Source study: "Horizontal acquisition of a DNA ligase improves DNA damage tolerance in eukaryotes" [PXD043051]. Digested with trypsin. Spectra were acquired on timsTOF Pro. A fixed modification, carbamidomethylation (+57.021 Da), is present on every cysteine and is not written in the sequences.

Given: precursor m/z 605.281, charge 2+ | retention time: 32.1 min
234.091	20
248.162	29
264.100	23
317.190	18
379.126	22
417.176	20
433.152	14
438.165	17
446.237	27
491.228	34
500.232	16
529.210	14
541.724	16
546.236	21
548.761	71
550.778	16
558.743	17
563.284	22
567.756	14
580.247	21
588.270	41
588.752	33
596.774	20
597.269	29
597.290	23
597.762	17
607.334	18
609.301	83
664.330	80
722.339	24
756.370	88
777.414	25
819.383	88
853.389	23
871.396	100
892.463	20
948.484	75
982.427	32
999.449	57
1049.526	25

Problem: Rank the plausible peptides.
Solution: CTGNLTEWTK
Confidence: confident

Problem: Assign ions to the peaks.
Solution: 234.091 a2 | 248.162 y2 | 417.176 internal TEW | 433.152 b4 | 446.237 y7(2+) | 529.210 b5-NH3 | 546.236 b5 | 563.284 y4 | 596.774 p-NH3(2+) | 664.330 y5 | 777.414 y6 | 948.484 y8 | 1049.526 y9

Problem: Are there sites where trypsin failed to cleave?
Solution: None were missed.

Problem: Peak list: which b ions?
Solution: b4 and b5.